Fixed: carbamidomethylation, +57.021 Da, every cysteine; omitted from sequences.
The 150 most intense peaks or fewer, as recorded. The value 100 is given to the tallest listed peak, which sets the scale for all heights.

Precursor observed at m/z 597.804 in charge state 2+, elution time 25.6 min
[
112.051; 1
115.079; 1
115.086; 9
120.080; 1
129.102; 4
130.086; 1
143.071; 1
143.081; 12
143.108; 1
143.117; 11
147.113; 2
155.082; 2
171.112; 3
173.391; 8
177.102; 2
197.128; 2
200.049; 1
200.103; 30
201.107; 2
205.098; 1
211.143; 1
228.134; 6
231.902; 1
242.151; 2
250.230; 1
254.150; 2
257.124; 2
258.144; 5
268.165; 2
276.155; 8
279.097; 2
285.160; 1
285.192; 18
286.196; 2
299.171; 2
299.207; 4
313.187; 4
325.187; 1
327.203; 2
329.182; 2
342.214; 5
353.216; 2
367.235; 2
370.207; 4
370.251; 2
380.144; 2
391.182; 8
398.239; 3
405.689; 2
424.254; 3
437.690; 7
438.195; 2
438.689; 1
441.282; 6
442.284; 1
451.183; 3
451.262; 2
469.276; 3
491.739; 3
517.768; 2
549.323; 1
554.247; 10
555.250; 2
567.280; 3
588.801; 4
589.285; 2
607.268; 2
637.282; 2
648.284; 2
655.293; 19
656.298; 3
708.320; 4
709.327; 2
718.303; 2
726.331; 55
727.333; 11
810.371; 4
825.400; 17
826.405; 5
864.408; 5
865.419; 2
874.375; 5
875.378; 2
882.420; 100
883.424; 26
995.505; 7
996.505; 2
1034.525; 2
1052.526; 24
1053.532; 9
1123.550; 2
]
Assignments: 115.086: a2 | 129.102: y1-H2O | 130.086: y1-NH3 | 143.081: b2 | 143.117: GL-CO internal | 147.113: y1 | 171.112: GL internal | 200.103: b3 | 201.107: b3 isotope | 228.134: GLG internal | 242.151: AGL internal | 258.144: y2-H2O | 276.155: y2 | 279.097: YD internal | 285.192: a4 | 286.196: a4 isotope | 299.171: AGLG internal | 313.187: b4 | 327.203: GLGV internal | 329.182: GVAT internal | 342.214: a5 | 370.207: b5 | 380.144: TYD internal | 391.182: y3 | 441.282: a6 | 442.284: a6 isotope | 451.183: ATYD internal | 451.262: b6-H2O | 469.276: b6 | 554.247: y4 | 555.250: y4 isotope | 588.801: prec-H2O++ | 589.285: prec-NH3++ | 637.282: y5-H2O | 655.293: y5 | 656.298: y5 isotope | 708.320: y6-H2O | 709.327: y6-H2O isotope | 726.331: y6 | 727.333: y6 isotope | 825.400: y7 | 826.405: y7 isotope | 864.408: y8-H2O | 865.419: y8-H2O isotope | 882.420: y8 | 883.424: y8 isotope | 995.505: y9 | 996.505: y9 isotope | 1052.526: y10 | 1053.532: y10 isotope
What it could be:
- AAGLGVATYDEK (confidence 99%)
Formula: C52H83N13O19 | Calculated monoisotopic mass: 1193.5928 Da | Matched intensity: 84% | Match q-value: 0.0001 | Source protein: p-aminobenzoate N-oxygenase AurF (FEAC_14740, A0A0D8FUP8) | Residues whose order the peaks leave open: none

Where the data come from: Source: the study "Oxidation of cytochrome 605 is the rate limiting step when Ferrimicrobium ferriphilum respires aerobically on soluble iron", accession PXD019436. The sample analysed here came from Ferrimicrobium acidiphilum DSM 19497. Conditions of this sample: run type: fraction series; strain: DSM 19497; material: cells; fraction: basic reverse phase fraction 04. Protein digestion was performed with trypsin. Fragment spectra were generated by HCD and measured on Orbitrap Fusion.